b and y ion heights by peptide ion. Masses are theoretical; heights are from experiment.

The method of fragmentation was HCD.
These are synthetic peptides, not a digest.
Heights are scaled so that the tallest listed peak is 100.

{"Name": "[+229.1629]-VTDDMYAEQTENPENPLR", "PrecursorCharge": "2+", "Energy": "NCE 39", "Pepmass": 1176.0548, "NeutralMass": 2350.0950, "mz_values": [1806.796, 1691.769, 1560.729, 1397.666, 1326.628, 1282.582, 1197.586, 1154.524, 1069.527, 1025.481, 968.480, 954.444, 839.437, 791.381, 725.394, 660.340, 545.313, 499.299, 430.286, 385.256, 329.239, 175.119], "intensity_values": [6, 13, 10, 17, 13, 9, 16, 24, 10, 26, 11, 31, 32, 39, 41, 100, 61, 44, 18, 33, 53, 32], "annotation": ["y15", "y14", "y13", "y12", "y11", "b9", "y10", "b8", "y9", "b7", "y8", "b6", "y7", "b5", "y6", "b4", "b3", "y4", "b2", "y3", "b1", "y1"]}

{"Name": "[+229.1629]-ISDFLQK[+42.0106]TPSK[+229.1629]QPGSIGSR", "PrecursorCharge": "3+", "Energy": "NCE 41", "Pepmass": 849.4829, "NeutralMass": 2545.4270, "mz_values": [1613.917, 1443.812, 1342.764, 1245.711, 1204.677, 1186.665, 1158.679, 1103.630, 1102.597, 1014.580, 1001.568, 937.543, 933.524, 928.034, 873.514, 871.492, 807.462, 805.466, 801.421, 722.409, 692.382, 673.363, 671.886, 623.359, 579.843, 576.310, 552.319, 545.313, 519.289, 432.257, 430.286, 343.254, 337.185, 319.172, 262.151, 175.119], "intensity_values": [3, 5, 18, 3, 3, 9, 2, 6, 2, 2, 3, 2, 24, 2, 2, 2, 2, 31, 9, 6, 50, 44, 20, 2, 1, 5, 3, 100, 5, 8, 12, 33, 3, 10, 3, 21], "annotation": ["y13", "y12", "y11", "y10", "b8", "b18 2+", "y9", "b7", "y18 2+", "b14 2+", "y16 2+", "b12 2+", "b6", "y15 2+", "b11 2+", "y14 2+", "y13 2+", "b5", "y8", "y12 2+", "b4", "y7", "y11 2+", "y10 2+", "y9 2+", "y6", "b7 2+", "b3", "y5", "y4", "b2", "b1", "y7 2+", "y3", "y2", "y1"]}

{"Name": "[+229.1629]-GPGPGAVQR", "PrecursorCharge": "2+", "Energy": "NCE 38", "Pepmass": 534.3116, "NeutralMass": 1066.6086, "mz_values": [893.504, 781.432, 765.446, 684.379, 666.377, 627.357, 595.340, 441.266, 391.219, 314.182, 303.178, 287.192, 175.119], "intensity_values": [32, 50, 63, 7, 100, 12, 35, 23, 8, 5, 40, 57, 99], "annotation": ["b8", "y8", "b7", "y7", "b6", "y6", "b5", "b3", "y8 2+", "y6 2+", "y2", "b1", "y1"]}

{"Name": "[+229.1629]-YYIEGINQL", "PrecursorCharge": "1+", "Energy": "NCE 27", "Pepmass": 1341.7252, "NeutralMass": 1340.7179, "mz_values": [1210.631, 1082.572, 968.529, 949.499, 855.445, 798.424, 786.436, 673.352, 669.381, 556.297, 544.309, 393.234, 374.203, 260.160], "intensity_values": [48, 48, 100, 5, 65, 97, 4, 5, 68, 51, 1, 26, 4, 1], "annotation": ["b8", "b7", "b6", "y8", "b5", "b4", "y7", "y6", "b3", "b2", "y5", "b1", "y3", "y2"]}

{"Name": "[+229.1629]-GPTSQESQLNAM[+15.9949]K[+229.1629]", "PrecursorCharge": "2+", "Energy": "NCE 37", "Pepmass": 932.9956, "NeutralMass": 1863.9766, "mz_values": [1578.799, 1489.715, 1380.699, 1342.680, 1271.643, 1165.608, 1157.600, 1044.516, 1036.566, 949.534, 916.457, 829.425, 821.475, 708.391, 700.383, 594.348, 572.324, 523.311, 485.292, 384.244, 376.276, 287.192], "intensity_values": [4, 5, 5, 53, 71, 5, 69, 92, 13, 4, 47, 92, 13, 17, 56, 18, 44, 15, 41, 6, 100, 72], "annotation": ["y12", "b12", "y10", "b11", "b10", "y8", "b9", "b8", "y7", "y6", "b7", "b6", "y5", "y4", "b5", "y3", "b4", "y2", "b3", "b2", "y1", "b1"]}

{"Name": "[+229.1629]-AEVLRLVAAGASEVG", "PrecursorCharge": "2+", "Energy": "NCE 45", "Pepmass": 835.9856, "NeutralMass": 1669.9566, "mz_values": [1241.721, 1209.752, 1081.693, 911.588, 798.503, 748.935, 684.414, 642.402, 640.898, 605.379, 576.869, 541.350, 529.318, 505.832, 430.250, 301.207, 175.108], "intensity_values": [5, 6, 5, 6, 8, 9, 14, 45, 19, 39, 13, 8, 100, 11, 74, 31, 20], "annotation": ["y13", "b10", "b8", "b6", "b5", "b13 2+", "b12 2+", "b4", "b11 2+", "b10 2+", "b9 2+", "b8 2+", "b3", "b7 2+", "b2", "b1", "y2"]}

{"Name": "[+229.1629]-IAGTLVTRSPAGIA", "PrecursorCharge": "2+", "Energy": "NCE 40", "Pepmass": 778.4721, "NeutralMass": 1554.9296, "mz_values": [1213.690, 1142.653, 1085.631, 984.584, 885.561, 871.500, 784.513, 772.431, 733.948, 685.445, 677.406, 671.383, 648.896, 572.361, 564.851, 521.335, 515.282, 471.313, 428.250, 414.291, 343.254, 203.139], "intensity_values": [91, 41, 10, 11, 21, 42, 48, 16, 14, 74, 46, 10, 13, 47, 11, 27, 8, 28, 23, 43, 100, 11], "annotation": ["y13", "y12", "y11", "y10", "b7", "y9", "b6", "y8", "b13 2+", "b5", "b12 2+", "y7", "b11 2+", "b4", "b9 2+", "b8 2+", "y6", "b3", "y5", "b2", "b1", "y2"]}